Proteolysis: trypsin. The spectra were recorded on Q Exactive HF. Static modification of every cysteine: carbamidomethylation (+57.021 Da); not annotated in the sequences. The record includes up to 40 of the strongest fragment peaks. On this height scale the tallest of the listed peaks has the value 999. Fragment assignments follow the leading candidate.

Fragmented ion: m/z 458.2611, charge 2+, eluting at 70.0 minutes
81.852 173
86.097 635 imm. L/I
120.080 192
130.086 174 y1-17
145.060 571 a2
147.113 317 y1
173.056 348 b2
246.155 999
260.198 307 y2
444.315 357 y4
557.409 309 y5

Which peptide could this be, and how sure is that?
* DGGELALLK - 0.99

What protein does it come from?
Ribosomal RNA small subunit methyltransferase G (rsmG, A0AAD3ZXN4, Microbacterium maritypicum), residues 154 to 162.

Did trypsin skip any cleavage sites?
Zero.

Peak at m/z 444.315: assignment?
m/z 444.315 is due to y4, that is, the last 4 residues (ALLK), charge 1+.